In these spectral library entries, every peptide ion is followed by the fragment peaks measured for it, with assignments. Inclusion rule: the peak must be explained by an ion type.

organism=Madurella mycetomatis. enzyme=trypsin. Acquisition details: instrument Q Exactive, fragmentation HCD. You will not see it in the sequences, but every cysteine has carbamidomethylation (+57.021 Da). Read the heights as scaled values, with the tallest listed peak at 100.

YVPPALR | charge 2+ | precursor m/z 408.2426
```text
• 141.10(7.65%) [PA-CO internal]
• 157.13(3.76%) [AL-CO internal]
• 158.09(12.12%) [y1-NH3]
• 169.10(10.21%) [PA internal]
• 175.12(54.64%) [y1]
• 185.13(2.75%) [AL internal]
• 197.13(2.66%) [VP internal]
• 228.65(18.40%) [y4²⁺]
• 235.14(54.64%) [a2]
• 263.14(4.89%) [b2]
• 266.15(7.14%) [PPA internal]
• 271.18(9.21%) [y2-NH3]
• 277.18(21.39%) [y5²⁺]
• 282.18(9.55%) [PAL internal]
• 288.20(8.25%) [y2]
• 342.22(3.33%) [y3-NH3]
• 359.24(16.87%) [y3]
• 379.24(5.66%) [PPAL internal]
• 439.27(11.07%) [y4-NH3]
• 456.29(100.00%) [y4]
• 536.32(9.56%) [y5-NH3]
• 553.35(83.54%) [y5]
```
How sure: 99%

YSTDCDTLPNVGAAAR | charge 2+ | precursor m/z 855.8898
```text
• 158.09(4.08%) [y1-NH3]
• 175.12(8.15%) [y1]
• 212.10(6.11%) [PN internal]
• 223.11(8.23%) [a2]
• 246.16(4.20%) [y2]
• 276.06(7.20%) [DC internal]
• 445.25(17.59%) [y5]
• 755.41(100.00%) [y8]
• 868.50(21.62%) [y9]
• 969.54(16.09%) [y10]
• 1084.57(15.81%) [y11]
• 1244.60(10.87%) [y12]
```
How sure: 99%

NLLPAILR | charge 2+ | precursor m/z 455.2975
```text
• 158.09(4.11%) [y1-NH3]
• 175.12(33.94%) [y1]
• 183.15(16.52%) [LP-CO internal]
• 200.14(91.99%) [a2]
• 211.11(4.88%) [b2-NH3]
• 211.14(24.95%) [LP internal]
• 227.18(5.40%) [LL internal]
• 228.13(31.37%) [b2]
• 271.18(16.77%) [y2-NH3]
• 282.18(4.92%) [LPA internal]
• 288.20(6.04%) [y2]
• 324.23(11.54%) [LLP internal]
• 401.29(5.21%) [y3]
• 682.46(100.00%) [y6]
```
How sure: 90%
Alternatives: NLLAPILR [5%]

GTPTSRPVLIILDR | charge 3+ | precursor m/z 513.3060
```text
• 158.09(15.28%) [y1-NH3]
• 175.12(100.00%) [y1]
• 273.12(18.48%) [y2-NH3]
• 310.21(11.93%) [PVL internal]
• 403.23(29.17%) [y3]
• 516.31(56.01%) [y4]
• 591.37(16.97%) [y10²⁺]
• 591.87(21.35%) [y10²⁺ M+1]
• 629.40(26.42%) [y5]
• 638.36(15.38%) [PTSRPV internal]
• 641.89(44.14%) [y11²⁺]
• 642.40(52.59%) [y11²⁺ M+1]
• 690.42(39.79%) [y12²⁺]
• 938.60(40.94%) [y8]
```
How sure: 99%

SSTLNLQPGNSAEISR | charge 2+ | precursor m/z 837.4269
```text
• 175.12(5.97%) [y1]
• 200.14(3.82%) [LN-CO internal]
• 228.13(7.34%) [LN internal]
• 243.13(2.79%) [EI internal]
• 258.11(14.07%) [b3-H2O]
• 262.15(3.63%) [y2]
• 276.12(5.45%) [b3]
• 375.24(5.34%) [y3]
• 486.22(4.58%) [b5-NH3]
• 662.34(6.79%) [y6]
• 913.44(8.05%) [y9-NH3]
• 930.46(100.00%) [y9]
• 1041.50(14.17%) [y10-NH3]
• 1058.52(17.21%) [y10]
• 1171.60(6.27%) [y11]
• 1285.64(11.20%) [y12]
```
How sure: 99%